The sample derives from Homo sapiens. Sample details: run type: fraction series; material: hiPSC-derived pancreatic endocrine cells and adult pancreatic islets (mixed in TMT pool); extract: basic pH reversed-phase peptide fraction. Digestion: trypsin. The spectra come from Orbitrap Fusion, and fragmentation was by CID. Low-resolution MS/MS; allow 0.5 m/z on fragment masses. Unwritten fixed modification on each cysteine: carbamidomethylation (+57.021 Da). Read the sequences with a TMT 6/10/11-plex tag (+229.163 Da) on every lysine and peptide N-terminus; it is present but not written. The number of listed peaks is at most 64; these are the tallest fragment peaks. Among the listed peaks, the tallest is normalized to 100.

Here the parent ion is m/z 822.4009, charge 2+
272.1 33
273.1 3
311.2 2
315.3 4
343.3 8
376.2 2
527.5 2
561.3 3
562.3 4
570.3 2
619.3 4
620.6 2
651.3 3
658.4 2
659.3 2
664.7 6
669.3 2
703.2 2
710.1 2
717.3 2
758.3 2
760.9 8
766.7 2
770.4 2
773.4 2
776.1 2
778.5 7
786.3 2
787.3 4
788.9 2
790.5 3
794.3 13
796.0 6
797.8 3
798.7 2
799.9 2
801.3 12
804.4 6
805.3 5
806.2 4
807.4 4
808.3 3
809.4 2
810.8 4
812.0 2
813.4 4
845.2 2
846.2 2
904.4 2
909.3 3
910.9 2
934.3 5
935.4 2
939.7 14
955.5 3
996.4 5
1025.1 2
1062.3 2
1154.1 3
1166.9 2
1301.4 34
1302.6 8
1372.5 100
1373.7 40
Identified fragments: 272.1 y2, 315.3 a1, 343.3 b1, 619.3 b3, 651.3 y10^2+, 787.3 b5-H2O, 813.4 precursor-H2O^2+, 934.3 b6, 935.4 b6 isotope, 1301.4 y10, 1372.5 b9
Top hit: LFESVECYDPR [almost certain, 99%]
Modifications: only the fixed ones; Chemical formula: C70[13C]4H111N16[15N]O23S; Monoisotopic mass: 1642.7864 Da; Measured neutral mass: 1642.787 Da